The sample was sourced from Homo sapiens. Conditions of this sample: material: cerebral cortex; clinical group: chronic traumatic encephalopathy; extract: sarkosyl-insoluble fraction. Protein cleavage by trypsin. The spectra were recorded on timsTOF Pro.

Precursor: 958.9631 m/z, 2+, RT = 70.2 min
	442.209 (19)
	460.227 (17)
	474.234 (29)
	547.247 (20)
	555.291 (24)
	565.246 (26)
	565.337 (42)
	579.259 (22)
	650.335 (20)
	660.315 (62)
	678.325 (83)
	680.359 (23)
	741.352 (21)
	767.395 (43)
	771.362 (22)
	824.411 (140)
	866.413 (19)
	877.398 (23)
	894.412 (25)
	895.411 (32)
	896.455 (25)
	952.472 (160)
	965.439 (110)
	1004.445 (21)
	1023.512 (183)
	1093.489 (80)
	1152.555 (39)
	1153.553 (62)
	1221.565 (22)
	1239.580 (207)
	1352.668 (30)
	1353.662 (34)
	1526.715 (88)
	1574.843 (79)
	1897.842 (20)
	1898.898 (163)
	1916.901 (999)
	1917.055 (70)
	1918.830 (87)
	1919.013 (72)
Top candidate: VGSFC[Propionamide]LSEAGAGSDSFALK 99%
Modifications: propionamide on C5
Chemical formula: C83H129N21O29S
Theoretical neutral mass: 1915.8986 Da
Mass error: +6.8 ppm
Bonds covered: 10 of 18
Taxon: Homo sapiens
Measured neutral mass: 1915.912 Da
Labelled peaks: 1916.901 [precursor]; 1239.580 [y13]; 1023.512 [y11]; 952.472 [y10]; 824.411 [y8]; 965.439 [b9]; 1526.715 [y15]; 678.325 [b6]; 1093.489 [b11]; 660.315 [b6-18]; 767.395 [y7]; 565.337 [y5]; 1152.555 [y12]; 1353.662 [y14 M+1]; 1352.668 [y14]; 565.246 [b5]; 894.412 [b8]; 680.359 [y6]; 1221.565 [y13-18]; 1004.445 [b10-18]; 650.335 [a6]; 866.413 [a8]